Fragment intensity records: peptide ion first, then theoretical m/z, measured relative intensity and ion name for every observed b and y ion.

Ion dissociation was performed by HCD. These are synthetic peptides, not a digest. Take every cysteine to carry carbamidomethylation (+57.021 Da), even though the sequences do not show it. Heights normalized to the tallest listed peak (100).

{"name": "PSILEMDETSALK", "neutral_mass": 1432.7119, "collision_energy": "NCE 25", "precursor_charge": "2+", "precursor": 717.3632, "Mz": [147.113, 185.092, 260.197, 298.176, 331.234, 411.260, 418.266, 519.314, 540.303, 568.779, 625.321, 648.356, 668.837, 671.343, 763.383, 786.370, 894.424, 915.413, 1016.461, 1023.466, 1103.493, 1136.550, 1174.530, 1249.634, 1287.614, 1336.667], "RelativeIntensity": [12, 42, 8, 64, 4, 36, 8, 10, 29, 3, 6, 14, 2, 10, 32, 8, 67, 3, 2, 100, 2, 82, 4, 32, 4, 26], "assignment": ["y1+", "b2+", "y2+", "b3+", "y3+", "b4+", "y4+", "y5+", "b5+", "y10++", "y11++", "y6+", "y12++", "b6+", "y7+", "b7+", "y8+", "b8+", "b9+", "y9+", "b10+", "y10+", "b11+", "y11+", "b12+", "y12+"]}

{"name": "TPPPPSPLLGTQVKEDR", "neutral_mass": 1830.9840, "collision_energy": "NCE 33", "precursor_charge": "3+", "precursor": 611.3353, "Mz": [175.119, 199.108, 290.146, 296.160, 419.188, 438.233, 466.743, 523.285, 547.283, 577.298, 579.828, 628.354, 646.352, 671.870, 720.396, 768.923, 774.410, 787.435, 817.449, 875.458, 932.480, 1045.564, 1158.648, 1255.700, 1342.733, 1439.785, 1536.838], "RelativeIntensity": [14, 18, 7, 6, 4, 1, 3, 4, 9, 1, 2, 25, 7, 9, 27, 100, 5, 3, 48, 3, 15, 6, 2, 8, 3, 11, 2], "assignment": ["y1+", "b2+", "y2+", "b3+", "y3+", "y7++", "y8++", "y9++", "y4+", "b6+", "y10++", "y11++", "y5+", "y12++", "y13++", "y14++", "y6+", "b8+", "y15++", "y7+", "y8+", "y9+", "y10+", "y11+", "y12+", "y13+", "y14+"]}

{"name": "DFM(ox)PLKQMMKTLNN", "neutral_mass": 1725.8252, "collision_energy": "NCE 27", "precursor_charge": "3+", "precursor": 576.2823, "Mz": [133.061, 247.104, 263.103, 410.138, 461.235, 490.239, 507.191, 554.286, 589.330, 610.828, 620.275, 659.354, 684.330, 720.371, 732.872, 740.872, 851.411, 876.428, 979.470], "RelativeIntensity": [56, 10, 20, 37, 3, 3, 2, 14, 14, 6, 5, 100, 9, 20, 49, 7, 10, 9, 5], "assignment": ["y1+", "y2+", "b2+", "b3+", "y4+", "y8++", "b4+", "y9++", "y5+", "y10++", "b5+", "y11++", "b11++", "y6+", "y12++", "b12++", "y7+", "b7+", "y8+"]}